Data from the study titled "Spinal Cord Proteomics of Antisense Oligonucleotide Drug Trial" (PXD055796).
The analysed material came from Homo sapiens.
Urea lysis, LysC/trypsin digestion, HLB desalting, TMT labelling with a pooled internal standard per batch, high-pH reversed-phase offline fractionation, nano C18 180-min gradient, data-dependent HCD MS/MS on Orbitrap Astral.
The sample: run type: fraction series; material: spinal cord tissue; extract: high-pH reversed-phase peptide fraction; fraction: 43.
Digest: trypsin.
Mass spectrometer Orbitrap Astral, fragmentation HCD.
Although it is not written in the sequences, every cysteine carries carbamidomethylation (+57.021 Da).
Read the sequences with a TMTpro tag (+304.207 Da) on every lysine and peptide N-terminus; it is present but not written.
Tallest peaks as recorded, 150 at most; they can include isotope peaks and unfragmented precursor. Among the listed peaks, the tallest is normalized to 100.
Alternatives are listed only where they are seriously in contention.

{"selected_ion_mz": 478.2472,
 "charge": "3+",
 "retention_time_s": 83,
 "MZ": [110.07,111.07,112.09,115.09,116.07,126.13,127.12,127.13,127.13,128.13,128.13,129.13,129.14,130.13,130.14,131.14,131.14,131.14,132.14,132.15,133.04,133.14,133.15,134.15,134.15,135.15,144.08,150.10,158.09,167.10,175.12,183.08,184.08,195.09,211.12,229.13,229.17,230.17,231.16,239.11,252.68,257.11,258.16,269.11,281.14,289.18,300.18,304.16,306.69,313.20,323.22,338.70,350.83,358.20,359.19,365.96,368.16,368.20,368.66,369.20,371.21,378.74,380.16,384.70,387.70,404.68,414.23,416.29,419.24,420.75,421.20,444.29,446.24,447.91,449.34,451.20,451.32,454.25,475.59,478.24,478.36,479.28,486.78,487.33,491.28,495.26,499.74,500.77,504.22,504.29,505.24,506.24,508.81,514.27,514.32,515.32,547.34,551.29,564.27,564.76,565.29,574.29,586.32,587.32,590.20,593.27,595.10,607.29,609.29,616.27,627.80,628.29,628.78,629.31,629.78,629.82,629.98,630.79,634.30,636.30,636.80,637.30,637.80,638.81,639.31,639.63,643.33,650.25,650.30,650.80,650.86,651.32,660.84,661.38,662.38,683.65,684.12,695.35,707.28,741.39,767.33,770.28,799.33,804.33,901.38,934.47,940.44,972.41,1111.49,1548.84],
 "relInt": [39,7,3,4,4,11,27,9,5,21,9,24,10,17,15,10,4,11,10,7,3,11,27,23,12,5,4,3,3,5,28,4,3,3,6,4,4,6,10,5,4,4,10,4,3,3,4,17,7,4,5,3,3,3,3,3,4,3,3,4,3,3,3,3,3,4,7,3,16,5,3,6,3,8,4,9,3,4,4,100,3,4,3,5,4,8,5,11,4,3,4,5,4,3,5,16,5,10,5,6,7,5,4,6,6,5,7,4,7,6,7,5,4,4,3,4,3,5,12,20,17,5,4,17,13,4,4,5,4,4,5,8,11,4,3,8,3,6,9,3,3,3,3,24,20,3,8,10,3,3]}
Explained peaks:
| m/z | ion |
|---|---|
| 175.12 | y1 |
| 304.16 | y2 |
| 650.25 | y5 |
| 707.28 | y6 |
| 804.33 | y7 |
| 901.38 | y8 |
| 451.20 | y8++ |
| 972.41 | y9 |
| 231.16 | b1++ |
| 420.75 | b6++ |
| 500.77 | b7++ |
| 565.29 | b8++ |
| 158.09 | y1-NH3 |
| 515.32 | b2-NH3 |
| 258.16 | b2-NH3++ |
| 306.69 | b3-NH3++ |
| 478.24 | p+++ |
| 112.09 | R-NH3 immonium |
| 133.04 | C(cam) immonium |
| 126.13 | reporter ion |
| 127.12 | reporter ion |
| 127.13 | reporter ion |
| 127.13 | reporter ion |
| 128.13 | reporter ion |
| 128.13 | reporter ion |
| 129.13 | reporter ion |
| 129.14 | reporter ion |
| 130.13 | reporter ion |
| 130.14 | reporter ion |
| 131.14 | reporter ion |
| 131.14 | reporter ion |
| 131.14 | reporter ion |
| 132.14 | reporter ion |
| 132.15 | reporter ion |
| 133.14 | reporter ion |
| 133.15 | reporter ion |
| 134.15 | reporter ion |
| 134.15 | reporter ion |
| 135.15 | reporter ion |
Shortlist: {"RAPPGGCEER": "99%"}
Calculated monoisotopic mass: 1431.7213 Da | Error: -1.1 ppm | Backbone bonds with an ion: 9 of 9 | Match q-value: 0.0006 | Protein: Exosome complex component MTR3 (EXOSC6, Q5RKV6) | Location: 111-120 | Protein's organism: Homo sapiens | Observed mass: 1431.720 Da | Order not shown by the fragments: none